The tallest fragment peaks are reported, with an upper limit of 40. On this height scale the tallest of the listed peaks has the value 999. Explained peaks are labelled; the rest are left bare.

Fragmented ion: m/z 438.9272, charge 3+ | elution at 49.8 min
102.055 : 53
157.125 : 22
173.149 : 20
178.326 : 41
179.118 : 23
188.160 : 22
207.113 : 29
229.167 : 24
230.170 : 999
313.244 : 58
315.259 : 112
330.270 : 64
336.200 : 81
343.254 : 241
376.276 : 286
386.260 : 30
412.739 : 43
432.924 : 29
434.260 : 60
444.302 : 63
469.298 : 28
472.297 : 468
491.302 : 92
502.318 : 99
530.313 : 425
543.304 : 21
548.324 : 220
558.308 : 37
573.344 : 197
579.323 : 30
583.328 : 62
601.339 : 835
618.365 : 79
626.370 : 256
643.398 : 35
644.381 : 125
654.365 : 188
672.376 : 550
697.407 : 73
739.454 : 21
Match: no peptide assigned
Observed mass: 1313.760 Da

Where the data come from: Organism(s): Mus musculus. Conditions of this sample: strain: C57BL/6J; material: quadriceps muscle; extract: TiO2 phosphopeptide enrichment (acetyl-lysine flow-through); sex: male; mixed groups: young, aged, aged + Corylin, pooled reference. The protease used was trypsin. Measurements were performed with Orbitrap Fusion Lumos as the instrument.